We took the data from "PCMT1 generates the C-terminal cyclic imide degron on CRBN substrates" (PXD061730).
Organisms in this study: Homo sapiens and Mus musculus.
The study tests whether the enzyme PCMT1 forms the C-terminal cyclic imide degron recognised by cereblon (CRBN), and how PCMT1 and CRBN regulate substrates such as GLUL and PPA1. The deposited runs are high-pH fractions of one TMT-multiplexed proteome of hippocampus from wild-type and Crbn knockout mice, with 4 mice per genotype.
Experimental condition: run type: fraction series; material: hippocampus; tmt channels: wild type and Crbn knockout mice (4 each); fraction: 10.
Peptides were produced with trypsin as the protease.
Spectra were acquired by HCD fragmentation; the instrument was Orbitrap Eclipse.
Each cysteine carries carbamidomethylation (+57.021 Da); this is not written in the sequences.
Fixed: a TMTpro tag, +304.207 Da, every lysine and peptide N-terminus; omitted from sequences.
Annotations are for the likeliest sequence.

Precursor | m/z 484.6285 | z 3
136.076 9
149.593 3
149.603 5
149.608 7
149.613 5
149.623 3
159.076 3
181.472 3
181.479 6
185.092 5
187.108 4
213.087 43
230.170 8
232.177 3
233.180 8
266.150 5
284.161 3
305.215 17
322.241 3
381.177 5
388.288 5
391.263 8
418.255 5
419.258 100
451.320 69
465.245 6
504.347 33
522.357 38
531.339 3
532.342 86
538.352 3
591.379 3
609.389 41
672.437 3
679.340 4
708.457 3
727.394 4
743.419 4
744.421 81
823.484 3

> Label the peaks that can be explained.
159.076: int SA | 185.092: int PD-CO | 187.108: int VS | 213.087: int PD | 305.215: intact tag | 391.263: a1 | 419.258: b1 | 451.320: y1 | 504.347: a2 | 522.357: y2 | 532.342: b2 | 591.379: y3-H2O | 609.389: y3 | 708.457: y4 | 727.394: b4-NH3 | 744.421: b4 | 823.484: y5

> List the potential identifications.
NLPDVSAK (confidence 0.99)

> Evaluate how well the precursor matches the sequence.
Calculated m/z 484.6286 implies an error of -0.3 ppm.

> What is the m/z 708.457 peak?
The peak at m/z 708.457 is assigned to y4, which represents the last 4 residues (VSAK), charge 1+.

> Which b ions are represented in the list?
b1, b2 and b4.

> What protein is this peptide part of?
Ketohexokinase (Khk, P97328, Mus musculus), residues 116 to 123.